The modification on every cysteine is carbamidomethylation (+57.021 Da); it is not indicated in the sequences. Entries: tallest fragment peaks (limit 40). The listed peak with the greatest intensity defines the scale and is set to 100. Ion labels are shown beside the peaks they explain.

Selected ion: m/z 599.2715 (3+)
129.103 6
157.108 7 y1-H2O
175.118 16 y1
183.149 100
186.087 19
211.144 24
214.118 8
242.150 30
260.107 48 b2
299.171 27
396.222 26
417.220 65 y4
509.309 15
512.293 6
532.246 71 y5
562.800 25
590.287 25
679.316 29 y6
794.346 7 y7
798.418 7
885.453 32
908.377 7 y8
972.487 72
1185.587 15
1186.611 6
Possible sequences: {"MQIQVNSSNDFDGNAR": "90%"}
Monoisotopic mass: 1794.7955 Da | Error: -1.6 ppm | Intensity explained: 36% | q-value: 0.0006 | Species: Pseudomonas putida

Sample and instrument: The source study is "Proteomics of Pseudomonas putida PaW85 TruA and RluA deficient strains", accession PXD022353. The origin of the sample is Pseudomonas putida KT2440. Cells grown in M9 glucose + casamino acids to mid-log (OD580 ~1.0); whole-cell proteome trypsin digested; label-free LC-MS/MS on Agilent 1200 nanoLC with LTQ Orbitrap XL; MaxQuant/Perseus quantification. Conditions of this sample: strain: PaW85 (KT2440 isogenic); material: whole cells; genotype: rluA deletion; medium: M9 glucose + casamino acids; time: mid-log phase. The peptides come from proteins digested with trypsin. MS instrument: LTQ Orbitrap XL.